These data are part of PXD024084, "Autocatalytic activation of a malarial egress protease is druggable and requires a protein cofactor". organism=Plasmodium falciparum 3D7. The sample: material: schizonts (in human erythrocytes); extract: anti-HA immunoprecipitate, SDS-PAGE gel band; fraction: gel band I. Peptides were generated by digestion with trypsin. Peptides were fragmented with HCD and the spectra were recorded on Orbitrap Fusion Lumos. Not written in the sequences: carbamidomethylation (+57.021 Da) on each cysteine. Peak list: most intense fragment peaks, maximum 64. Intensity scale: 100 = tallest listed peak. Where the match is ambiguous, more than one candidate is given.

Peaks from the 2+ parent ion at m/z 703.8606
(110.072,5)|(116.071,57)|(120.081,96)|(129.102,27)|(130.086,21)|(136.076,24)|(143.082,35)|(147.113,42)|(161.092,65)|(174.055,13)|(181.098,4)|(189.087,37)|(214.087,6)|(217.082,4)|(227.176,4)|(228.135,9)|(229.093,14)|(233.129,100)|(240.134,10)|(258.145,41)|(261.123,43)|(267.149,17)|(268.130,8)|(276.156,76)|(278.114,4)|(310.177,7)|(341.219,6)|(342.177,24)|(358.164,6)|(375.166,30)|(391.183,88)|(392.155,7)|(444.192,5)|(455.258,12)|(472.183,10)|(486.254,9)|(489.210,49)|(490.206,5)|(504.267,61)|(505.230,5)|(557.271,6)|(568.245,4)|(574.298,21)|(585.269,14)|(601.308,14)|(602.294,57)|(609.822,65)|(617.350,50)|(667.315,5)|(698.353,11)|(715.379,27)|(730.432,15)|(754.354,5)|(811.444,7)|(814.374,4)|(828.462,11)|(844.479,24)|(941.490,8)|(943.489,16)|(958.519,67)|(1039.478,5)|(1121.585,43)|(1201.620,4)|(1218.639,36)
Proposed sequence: STPYNNIILDEK
Match confidence: 99%
Modifications: none
Elemental formula: C62H99N15O22
Mass error: -1.6 ppm
Explained intensity: 76%
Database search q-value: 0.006
Organism: Plasmodium falciparum
Measured neutral mass: 1405.707 Da
Stretches of unproven order: S1-T2
Annotation:
ion	m/z
y1	147.113
y2	276.156
y3	391.183
y4	504.267
y5	617.350
y6	730.432
y7	844.479
y8	958.519
y9	1121.585
y10	1218.639
y10^2+	609.822
b2	189.087
y1-H2O	129.102
y1-NH3	130.086
y4-H2O	486.254
y8-NH3	941.490
y10-NH3	1201.620
y10-NH3^2+	601.308
b3-H2O	268.130
a2	161.092
a3	258.145
int. II	227.176
int. NI	228.135
int. NN	229.093
int. PY-CO	233.129
int. PY	261.123
int. YN	278.114
int. NII	341.219
int. NNI	342.177
int. LDE	358.164
int. PYN	375.166
int. YNN	392.155
int. NNII	455.258
int. PYNN	489.210
int. PYNNI	602.294
int. PYNNII	715.379
imm. Y	136.076